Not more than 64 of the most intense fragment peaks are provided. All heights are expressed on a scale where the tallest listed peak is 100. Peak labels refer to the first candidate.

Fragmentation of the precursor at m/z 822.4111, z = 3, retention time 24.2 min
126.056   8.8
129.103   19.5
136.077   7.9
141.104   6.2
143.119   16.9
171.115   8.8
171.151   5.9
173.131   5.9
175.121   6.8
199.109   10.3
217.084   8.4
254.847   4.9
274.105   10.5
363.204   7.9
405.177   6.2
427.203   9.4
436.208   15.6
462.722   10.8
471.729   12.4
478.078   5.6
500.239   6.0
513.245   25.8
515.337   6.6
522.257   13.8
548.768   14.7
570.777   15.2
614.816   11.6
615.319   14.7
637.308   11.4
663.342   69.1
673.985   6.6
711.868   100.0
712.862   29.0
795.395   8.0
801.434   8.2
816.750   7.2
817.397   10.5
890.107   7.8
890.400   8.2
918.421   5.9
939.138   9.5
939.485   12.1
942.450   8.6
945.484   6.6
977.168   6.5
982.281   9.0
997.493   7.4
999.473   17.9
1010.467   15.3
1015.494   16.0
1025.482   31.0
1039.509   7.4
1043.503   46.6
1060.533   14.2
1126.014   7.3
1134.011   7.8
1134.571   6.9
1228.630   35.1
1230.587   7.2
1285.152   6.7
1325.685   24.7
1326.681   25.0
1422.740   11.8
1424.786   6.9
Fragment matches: 171.115 -> TP-CO internal; 175.121 -> y1; 199.109 -> TP internal; 274.105 -> ASD internal; 363.204 -> PPPA internal; 427.203 -> b7-H2O++; 436.208 -> b7++; 462.722 -> b8-H2O++; 471.729 -> b8++; 513.245 -> b9-H2O++; 515.337 -> y5; 522.257 -> b9++; 570.777 -> b10++; 614.816 -> y12++; 615.319 -> y12++ isotope; 637.308 -> b5; 663.342 -> y13++; 711.868 -> y14++; 816.750 -> p-NH3+++; 942.450 -> b8; 1025.482 -> b9-H2O; 1043.503 -> b9; 1060.533 -> y10; 1228.630 -> y12; 1325.685 -> y13; 1326.681 -> y13 isotope; 1422.740 -> y14
Peptide call: IRDHDFSATPPPASDDEVGVLAR - 0.90
Modifications: none
Elemental formula: C106H165N31O37
Precursor mass error: +5.4 ppm
Share of listed intensity explained: 62%
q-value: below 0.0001
Protein: histidine kinase (C3Y92_19080, A0A4P6I595)
Position in protein: 199-221
Neutral mass: 2464.211 Da
Stretches of unproven order: I1-D5, F6-S7, P12-A13, S14-V18, G19-A22

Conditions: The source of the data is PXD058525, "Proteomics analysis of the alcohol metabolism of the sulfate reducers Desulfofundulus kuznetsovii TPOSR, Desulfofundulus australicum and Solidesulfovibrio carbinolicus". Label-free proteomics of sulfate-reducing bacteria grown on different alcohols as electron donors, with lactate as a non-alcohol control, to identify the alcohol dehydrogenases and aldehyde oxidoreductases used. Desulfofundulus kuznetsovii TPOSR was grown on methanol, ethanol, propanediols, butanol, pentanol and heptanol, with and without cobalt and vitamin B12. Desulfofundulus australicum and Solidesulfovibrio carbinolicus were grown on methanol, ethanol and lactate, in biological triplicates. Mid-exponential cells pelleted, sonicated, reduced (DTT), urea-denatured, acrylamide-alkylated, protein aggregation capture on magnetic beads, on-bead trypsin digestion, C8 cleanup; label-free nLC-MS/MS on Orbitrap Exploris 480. Recorded for this sample: material: cells; genotype: wild type; treatment: electron donor: methanol; dose: 20 mM; medium: sulfate basal medium with cobalt and vitamin B12; time: mid-exponential phase. Proteins were proteolysed with trypsin. Which instrument and fragmentation? Orbitrap Exploris 480 and HCD.